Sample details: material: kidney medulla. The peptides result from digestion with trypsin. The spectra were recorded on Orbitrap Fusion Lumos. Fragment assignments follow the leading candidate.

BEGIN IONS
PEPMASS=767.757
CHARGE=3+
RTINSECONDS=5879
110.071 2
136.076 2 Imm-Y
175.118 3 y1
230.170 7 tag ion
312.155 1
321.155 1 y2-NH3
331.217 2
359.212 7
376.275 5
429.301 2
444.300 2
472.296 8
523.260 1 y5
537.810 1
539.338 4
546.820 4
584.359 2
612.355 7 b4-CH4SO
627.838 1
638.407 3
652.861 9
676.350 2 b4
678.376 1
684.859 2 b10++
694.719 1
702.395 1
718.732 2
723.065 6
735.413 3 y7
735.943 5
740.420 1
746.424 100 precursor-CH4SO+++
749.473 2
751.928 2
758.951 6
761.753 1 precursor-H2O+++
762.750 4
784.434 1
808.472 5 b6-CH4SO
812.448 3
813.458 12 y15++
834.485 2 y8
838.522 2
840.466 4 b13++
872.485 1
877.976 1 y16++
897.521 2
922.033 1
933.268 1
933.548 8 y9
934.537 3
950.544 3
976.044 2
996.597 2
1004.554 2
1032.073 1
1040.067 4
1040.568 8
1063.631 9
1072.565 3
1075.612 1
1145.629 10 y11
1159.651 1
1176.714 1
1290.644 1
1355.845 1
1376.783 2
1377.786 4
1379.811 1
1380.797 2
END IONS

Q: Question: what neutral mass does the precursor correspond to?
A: With 1.00728 as the proton mass, (m/z − 1.00728) × 3 = 2300.249 Da.

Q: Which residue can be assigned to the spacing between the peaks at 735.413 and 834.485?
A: The match is valine (V): gap 99.072, residue mass 99.068.

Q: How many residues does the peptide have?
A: It has 19 residues.

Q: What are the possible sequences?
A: (tmt)-GM(ox)LEPVQRPDVVLVGAGYR [confident]
Likely interfering peptide: (tmt)-ELPQSIVYK(tmt) (2+), giving y1 376.28, b2 472.30, y2 539.34, y3 638.41, b5 784.43, y5 838.52, b6 897.52, y7 1063.63, b8 1159.65, y8 1176.71